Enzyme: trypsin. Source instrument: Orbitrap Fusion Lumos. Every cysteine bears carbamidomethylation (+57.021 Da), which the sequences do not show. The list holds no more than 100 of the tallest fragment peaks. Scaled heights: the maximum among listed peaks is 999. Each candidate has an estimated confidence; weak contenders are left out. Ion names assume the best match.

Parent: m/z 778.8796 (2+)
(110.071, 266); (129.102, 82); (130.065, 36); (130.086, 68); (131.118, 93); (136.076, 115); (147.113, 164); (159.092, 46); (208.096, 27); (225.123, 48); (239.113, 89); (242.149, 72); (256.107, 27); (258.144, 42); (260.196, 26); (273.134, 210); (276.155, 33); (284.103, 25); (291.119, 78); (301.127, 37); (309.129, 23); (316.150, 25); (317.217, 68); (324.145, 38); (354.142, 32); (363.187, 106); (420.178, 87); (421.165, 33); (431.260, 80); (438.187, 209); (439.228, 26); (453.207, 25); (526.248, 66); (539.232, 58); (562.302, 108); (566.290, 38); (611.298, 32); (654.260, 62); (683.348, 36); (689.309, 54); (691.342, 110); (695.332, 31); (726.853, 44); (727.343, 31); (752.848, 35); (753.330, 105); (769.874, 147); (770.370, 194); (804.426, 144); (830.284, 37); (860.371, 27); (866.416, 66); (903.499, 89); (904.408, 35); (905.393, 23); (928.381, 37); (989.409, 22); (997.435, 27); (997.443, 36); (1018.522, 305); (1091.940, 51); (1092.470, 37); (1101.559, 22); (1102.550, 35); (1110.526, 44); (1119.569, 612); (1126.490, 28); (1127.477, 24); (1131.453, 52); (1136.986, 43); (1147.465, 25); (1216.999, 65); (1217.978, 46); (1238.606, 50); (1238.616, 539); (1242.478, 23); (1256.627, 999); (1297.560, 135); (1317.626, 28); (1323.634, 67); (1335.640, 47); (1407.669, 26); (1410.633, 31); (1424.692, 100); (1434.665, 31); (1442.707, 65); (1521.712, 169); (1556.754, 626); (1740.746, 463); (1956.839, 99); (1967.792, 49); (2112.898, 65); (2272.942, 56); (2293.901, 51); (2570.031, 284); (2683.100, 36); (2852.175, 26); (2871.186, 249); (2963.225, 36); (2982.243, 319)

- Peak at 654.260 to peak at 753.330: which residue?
  The gap equals 99.070 and corresponds to valine (V), which has a residue mass of 99.068.

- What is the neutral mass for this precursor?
  M = (m/z − 1.00728) × 2 = 1555.745 Da.

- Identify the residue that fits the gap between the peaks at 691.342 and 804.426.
  A residue mass of 113.084, that of leucine or isoleucine (L/I), matches the observed gap of 113.084.

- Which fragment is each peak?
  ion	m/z
y1 +K	147.113
y2 +I	260.196
y3 +G	317.217
y4 +N	431.260
y5 +M	562.302
y6 +E	691.342
y7 +I	804.426
y8 +V	903.499
y9 +D	1018.522
y10 +T	1119.569
y11 +H	1256.627
y12 +W	1442.707
b2 +NW	301.127
b3 +H	438.187
b4 +T	539.232
b5 +D	654.260
b6 +V	753.330
b7 +I	866.416
b9 +EM	1126.490
b11 +NG	1297.560
b12 +I	1410.633
y1-H2O	129.102
y1-NH3	130.086
y10-H2O	1101.559
y10-NH3	1102.550
y11-H2O	1238.616
y12-H2O	1424.692
b2-NH3	284.103
b3-H2O	420.178
b3-NH3	421.165
a2	273.134
precursor-H2O(2+)	769.874
precursor-NH3(2+)	770.370
precursor	1556.754
int HT	239.113
int TDV	316.150
int WH	324.145
int HTD	354.142
int HTDV	453.207
imm(H)	110.071
imm(W)	159.092

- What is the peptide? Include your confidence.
  NWHTDVIEMNGIK
Confidence: 99%
Also possible: none in contention

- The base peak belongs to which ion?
  The annotation at m/z 1256.627 is y11, which stands for the last 11 residues (HTDVIEMNGIK), charge 1+.